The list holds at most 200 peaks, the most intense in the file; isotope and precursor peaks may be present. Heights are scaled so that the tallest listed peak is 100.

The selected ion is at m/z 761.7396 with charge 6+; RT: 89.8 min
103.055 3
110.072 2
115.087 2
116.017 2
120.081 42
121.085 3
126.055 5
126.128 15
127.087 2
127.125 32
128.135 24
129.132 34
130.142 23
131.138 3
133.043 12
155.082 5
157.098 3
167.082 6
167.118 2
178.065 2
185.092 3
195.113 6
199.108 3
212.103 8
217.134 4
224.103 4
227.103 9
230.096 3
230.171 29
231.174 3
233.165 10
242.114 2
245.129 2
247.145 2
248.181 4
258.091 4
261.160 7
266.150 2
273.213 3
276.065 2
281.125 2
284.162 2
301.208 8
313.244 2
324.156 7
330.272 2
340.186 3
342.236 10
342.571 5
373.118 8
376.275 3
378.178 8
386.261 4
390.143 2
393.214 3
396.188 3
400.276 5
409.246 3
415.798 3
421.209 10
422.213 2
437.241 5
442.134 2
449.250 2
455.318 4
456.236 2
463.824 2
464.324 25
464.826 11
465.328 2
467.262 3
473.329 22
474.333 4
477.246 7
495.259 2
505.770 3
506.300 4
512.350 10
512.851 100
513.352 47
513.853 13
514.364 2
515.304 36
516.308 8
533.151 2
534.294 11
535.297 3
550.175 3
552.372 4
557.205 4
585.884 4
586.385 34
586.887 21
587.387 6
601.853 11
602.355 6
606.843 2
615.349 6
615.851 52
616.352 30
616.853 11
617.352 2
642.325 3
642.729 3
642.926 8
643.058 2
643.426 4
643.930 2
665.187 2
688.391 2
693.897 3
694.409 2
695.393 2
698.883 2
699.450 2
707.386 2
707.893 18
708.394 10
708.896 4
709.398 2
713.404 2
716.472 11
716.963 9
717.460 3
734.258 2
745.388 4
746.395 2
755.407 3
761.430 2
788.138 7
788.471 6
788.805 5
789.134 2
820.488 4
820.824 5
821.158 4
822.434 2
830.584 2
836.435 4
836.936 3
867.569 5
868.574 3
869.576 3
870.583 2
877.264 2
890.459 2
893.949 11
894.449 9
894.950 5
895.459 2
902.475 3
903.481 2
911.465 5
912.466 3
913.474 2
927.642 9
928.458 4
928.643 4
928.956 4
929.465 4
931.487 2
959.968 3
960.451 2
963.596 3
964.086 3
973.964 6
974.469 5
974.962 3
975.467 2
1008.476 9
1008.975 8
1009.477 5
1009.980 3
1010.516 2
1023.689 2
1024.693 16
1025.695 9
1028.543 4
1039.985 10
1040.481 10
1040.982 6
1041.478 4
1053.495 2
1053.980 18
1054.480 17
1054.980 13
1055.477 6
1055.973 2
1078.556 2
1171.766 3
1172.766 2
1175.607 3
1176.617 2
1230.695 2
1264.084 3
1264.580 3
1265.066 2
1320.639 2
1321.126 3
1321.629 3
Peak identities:
ion	m/z
y1 +K[+229.1629]	376.275
y2 +P	473.329
y3 +K[+229.1629]	830.584
y3 2+	415.798
y4 +P	927.642
y4 2+	464.324
y5 +P	1024.693
y5 2+	512.851
y5 3+	342.236
y6 +F	1171.766
y6 2+	586.385
y7 2+ +I	642.926
y14 2+	963.596
y14 3+	642.729
y18 3+	788.138
y19 3+ +P	820.488
b1 +[+229.1629]-A	301.208
b2 +V	400.276
b3 +D	515.304
b5 +PT	713.404
b7 +C[+57.0215]K[+229.1629]	1230.695
b7 2+	615.851
b9 2+ +PS	707.893
b11 2+ +PC[+57.0215]	836.435
b12 2+ +D	893.949
b13 2+ +C[+57.0215]	973.964
b14 2+ +C[+57.0215]	1053.980
b18 2+	1264.084
y2-H2O	455.318
b5-H2O	695.393
b7-H2O 2+	606.843
b9-H2O 2+	698.883
a1	273.213
int PG-CO	127.087
int PG	155.082
int PS-CO	157.098
int PS-H2O	167.082
int PP-CO	167.118
int PS	185.092
int PP	195.113
int PT	199.108
int PGG	212.103
int FP-CO	217.134
int GPS-H2O	224.103
int PE	227.103
int PC[+57.0215]-CO	230.096
int FI-CO	233.165
int GPS	242.114
int FP	245.129
int VF	247.145
int PC[+57.0215]	258.091
int FI	261.160
int PSV-H2O	266.150
int C[+57.0215]D	276.065
int PSV	284.162
int PPE	324.156
int PEL	340.186
int PC[+57.0215]D	373.118
int PGGPS	396.188
int PPPE	421.209
int PPEL	437.241
int PGGPSV	495.259
int PC[+57.0215]DC[+57.0215]	533.151
int PPPEL	534.294
int PPK[+229.1629]	552.372
int PSPC[+57.0215]D	557.205
int C[+57.0215]K[+229.1629]P	615.349
imm F	120.081
imm C(cam)	133.043
intact tag	230.171
reporter ion	126.128
reporter ion	127.125
reporter ion	128.135
reporter ion	129.132
reporter ion	130.142
reporter ion	131.138
imm F M+1	121.085
intact tag M+1	231.174
y5 3+ M+1	342.571
int PPPE M+1	422.213
y4 2+ M+1	464.826
y4 2+ M+2	465.328
y2 M+1	474.333
y5 2+ M+1	513.352
y5 2+ M+2	513.853
b3 M+1	516.308
int PPPEL M+1	535.297
y6 2+ M+1	586.887
y6 2+ M+2	587.387
b7 2+ M+1	616.352
b7 2+ M+2	616.853
b7 2+ M+3	617.352
y14 3+ M+1	643.058
y7 2+ M+1	643.426
y7 2+ M+2	643.930
b9 2+ M+1	708.394
b9 2+ M+2	708.896
b9 2+ M+3	709.398
y18 3+ M+1	788.471
y18 3+ M+2	788.805
y18 3+ M+3	789.134
y19 3+ M+1	820.824
y19 3+ M+2	821.158
b11 2+ M+1	836.936
b12 2+ M+1	894.449
b12 2+ M+2	894.950
b12 2+ M+3	895.459
y4 M+1	928.643
b13 2+ M+1	974.469
y5 M+1	1025.695
b14 2+ M+1	1054.480
b14 2+ M+2	1054.980
b14 2+ M+3	1055.477
y6 M+1	1172.766
b18 2+ M+1	1264.580
Leading candidate: [+229.1629]-AVDPTC[+57.0215]K[+229.1629]PSPC[+57.0215]DC[+57.0215]C[+57.0215]PPPELPGGPSVFIFPPK[+229.1629]PK[+229.1629] (very high, 99%)
Chemical formula: C195[13C]16H330N44[15N]4O55S4 | Theoretical neutral mass: 4564.3802 Da | Share of listed intensity explained: 79% | Cleavages seen: 20 of 32 | From protein: Ig-like domain-containing protein (A0A3Q1M3L6) | Order not shown by the fragments: P4-T5, C6-K7, P8-S9, P10-C11, P16-E18, P20-F26

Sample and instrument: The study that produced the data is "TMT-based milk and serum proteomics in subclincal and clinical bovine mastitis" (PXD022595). The sample was obtained from Bos taurus. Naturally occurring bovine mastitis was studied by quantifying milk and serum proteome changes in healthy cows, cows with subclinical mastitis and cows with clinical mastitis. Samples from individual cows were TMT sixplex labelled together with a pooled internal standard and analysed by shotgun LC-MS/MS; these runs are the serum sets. Conditions of this sample: material: serum. Enzymatic digestion was performed using trypsin. Instrument for these spectra: Q Exactive.